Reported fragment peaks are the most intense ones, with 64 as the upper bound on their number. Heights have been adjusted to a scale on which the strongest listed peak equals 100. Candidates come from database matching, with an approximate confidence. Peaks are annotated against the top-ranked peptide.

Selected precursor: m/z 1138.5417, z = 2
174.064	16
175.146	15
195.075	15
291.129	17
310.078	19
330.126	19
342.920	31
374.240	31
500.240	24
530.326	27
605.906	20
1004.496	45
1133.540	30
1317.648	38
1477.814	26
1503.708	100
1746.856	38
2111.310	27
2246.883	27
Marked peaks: 330.126 b3+ | 374.240 y4+ | 530.326 y6+ | 1004.496 y10+ | 1133.540 y11+ | 1317.648 y13+ | 1503.708 y15+ | 1746.856 y18+
ID: VDDTVSGVGEALEAGC[Carbamidomethyl]WGVGVAK 90%
Mods: carbamidomethylation on C16
Formula: C97H154N26O35S
Cleavages seen: 8 of 22
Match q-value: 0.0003
From protein: Phosphonoacetaldehyde hydrolase (MEDL_19683, A0A8S3R7M8)
Taxon: Mytilus edulis
Precursor neutral mass: 2275.069 Da

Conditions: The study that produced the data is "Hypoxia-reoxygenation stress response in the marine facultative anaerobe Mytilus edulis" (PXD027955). Taxon: Mytilus edulis. Proteolytic enzyme: trypsin. Acquired on Q Exactive.